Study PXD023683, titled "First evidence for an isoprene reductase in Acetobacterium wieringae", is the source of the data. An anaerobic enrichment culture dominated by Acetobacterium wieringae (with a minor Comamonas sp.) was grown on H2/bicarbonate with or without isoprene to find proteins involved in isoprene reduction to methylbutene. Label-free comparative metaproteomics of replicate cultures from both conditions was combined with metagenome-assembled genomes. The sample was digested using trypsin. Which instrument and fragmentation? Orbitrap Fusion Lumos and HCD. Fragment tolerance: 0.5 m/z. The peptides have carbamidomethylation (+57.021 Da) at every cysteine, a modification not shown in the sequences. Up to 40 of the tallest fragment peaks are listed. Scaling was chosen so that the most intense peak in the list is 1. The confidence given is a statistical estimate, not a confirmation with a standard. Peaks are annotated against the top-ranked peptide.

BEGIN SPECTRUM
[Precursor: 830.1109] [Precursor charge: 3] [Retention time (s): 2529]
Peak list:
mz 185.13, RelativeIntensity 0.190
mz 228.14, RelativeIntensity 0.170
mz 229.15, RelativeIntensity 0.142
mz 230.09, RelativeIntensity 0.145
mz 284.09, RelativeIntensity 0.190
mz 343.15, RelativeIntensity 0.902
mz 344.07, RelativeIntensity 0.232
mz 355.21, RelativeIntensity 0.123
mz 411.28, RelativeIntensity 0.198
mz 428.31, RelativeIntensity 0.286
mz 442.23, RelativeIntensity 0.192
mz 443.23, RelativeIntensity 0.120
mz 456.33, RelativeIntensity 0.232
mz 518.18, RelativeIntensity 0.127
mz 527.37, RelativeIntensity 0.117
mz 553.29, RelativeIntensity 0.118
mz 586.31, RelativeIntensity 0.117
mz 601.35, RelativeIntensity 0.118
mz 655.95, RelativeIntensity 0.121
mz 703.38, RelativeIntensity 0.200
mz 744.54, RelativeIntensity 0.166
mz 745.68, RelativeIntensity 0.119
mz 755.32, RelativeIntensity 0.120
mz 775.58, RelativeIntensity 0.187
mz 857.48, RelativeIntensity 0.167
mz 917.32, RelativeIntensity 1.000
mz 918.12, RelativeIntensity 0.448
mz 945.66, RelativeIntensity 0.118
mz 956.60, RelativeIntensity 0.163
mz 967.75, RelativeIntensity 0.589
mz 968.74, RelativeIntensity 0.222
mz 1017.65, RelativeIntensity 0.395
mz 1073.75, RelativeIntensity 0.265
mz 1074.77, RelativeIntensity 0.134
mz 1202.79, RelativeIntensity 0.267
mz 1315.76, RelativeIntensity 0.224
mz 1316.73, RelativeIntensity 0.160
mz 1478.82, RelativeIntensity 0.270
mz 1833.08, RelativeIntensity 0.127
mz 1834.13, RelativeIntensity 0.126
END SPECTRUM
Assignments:
b2: 228.14
b3: 343.15
a4: 428.31
b4 or y4-NH3: 456.33
a5: 527.37
y6: 703.38
y13++: 775.58
y16++: 917.32
y17++: 967.75
y19++ or y9: 1073.75
y10: 1202.79
y11: 1315.76
y11 iso1: 1316.73
y12: 1478.82
y16: 1833.08
y16 iso1: 1834.13
Best hit: INDIVTPADAYLEELKTELNVK - firm
Formula: C111H182N26O38; Monoisotopic mass: 2487.3108 Da; Precursor mass error: +0.0 ppm; Intensity explained: 55%